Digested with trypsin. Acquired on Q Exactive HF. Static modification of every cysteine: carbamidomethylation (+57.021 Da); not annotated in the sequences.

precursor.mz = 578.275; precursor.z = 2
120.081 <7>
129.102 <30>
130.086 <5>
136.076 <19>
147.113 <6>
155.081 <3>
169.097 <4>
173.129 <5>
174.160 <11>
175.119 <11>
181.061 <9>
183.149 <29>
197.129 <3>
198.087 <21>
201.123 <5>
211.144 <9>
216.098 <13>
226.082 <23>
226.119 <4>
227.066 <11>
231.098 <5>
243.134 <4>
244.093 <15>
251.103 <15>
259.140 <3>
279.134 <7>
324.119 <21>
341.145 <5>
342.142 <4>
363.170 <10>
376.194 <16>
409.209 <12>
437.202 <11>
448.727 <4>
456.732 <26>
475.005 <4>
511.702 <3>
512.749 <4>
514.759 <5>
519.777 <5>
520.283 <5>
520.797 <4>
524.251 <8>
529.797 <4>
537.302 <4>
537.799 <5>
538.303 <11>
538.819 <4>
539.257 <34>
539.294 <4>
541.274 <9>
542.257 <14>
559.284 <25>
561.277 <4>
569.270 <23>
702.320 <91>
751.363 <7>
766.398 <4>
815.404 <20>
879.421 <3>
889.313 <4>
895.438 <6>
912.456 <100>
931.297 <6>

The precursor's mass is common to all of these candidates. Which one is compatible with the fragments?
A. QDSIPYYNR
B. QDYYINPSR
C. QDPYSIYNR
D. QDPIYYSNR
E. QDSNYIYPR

Option D: QDPIYYSNR.

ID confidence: 99%
Interpreted peaks:
* 175.12 = y1
* 376.19 = y3
* 539.26 = y4
* 702.32 = y5
* 815.40 = y6
* 912.46 = y7
* 456.73 = y7^2
* 244.09 = b2
* 341.15 = b3
* 895.44 = y7-NH3
* 226.08 = b2-H2O
* 227.07 = b2-NH3
* 324.12 = b3-NH3
* 437.20 = b4-NH3
* 216.10 = a2
* 569.27 = precursor-H2O^2
* 183.15 = int(PI-CO)
* 211.14 = int(PI)
* 251.10 = int(YS)
* 136.08 = immonium Y